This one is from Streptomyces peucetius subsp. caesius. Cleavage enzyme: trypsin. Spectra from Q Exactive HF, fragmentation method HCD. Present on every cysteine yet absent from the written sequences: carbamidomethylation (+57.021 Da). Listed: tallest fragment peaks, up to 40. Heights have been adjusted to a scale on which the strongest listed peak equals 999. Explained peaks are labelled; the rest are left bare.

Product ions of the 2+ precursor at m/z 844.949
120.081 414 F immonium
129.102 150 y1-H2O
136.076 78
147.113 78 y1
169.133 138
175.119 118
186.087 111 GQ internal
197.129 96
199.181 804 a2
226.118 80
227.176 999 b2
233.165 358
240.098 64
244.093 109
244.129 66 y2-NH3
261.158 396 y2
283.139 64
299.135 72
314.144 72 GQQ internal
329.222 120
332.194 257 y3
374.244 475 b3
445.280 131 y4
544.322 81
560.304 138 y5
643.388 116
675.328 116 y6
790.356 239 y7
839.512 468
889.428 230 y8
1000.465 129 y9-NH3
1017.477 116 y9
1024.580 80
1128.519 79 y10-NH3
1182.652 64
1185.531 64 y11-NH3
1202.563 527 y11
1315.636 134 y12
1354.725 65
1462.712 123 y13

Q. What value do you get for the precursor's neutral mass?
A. Neutral mass: 1687.883 Da; formula: (m/z − 1.00728) × 2.

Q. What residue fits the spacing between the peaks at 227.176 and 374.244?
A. Difference 147.068, in line with phenylalanine (F) (residue mass 147.068).

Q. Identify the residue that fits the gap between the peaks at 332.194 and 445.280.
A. Peak-to-peak difference 113.086; matches leucine or isoleucine (L/I), residue mass 113.084.

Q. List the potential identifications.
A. IIFLGQQVDDDIANK - confident, 99%

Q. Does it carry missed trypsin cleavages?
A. Zero.

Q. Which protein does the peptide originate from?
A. ATP-dependent Clp protease proteolytic subunit (clpP, A0ABY6IHH4), residues 27 to 41.

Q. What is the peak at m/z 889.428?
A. That peak, m/z 889.428, is y8: the last 8 residues (VDDDIANK), charge 1+.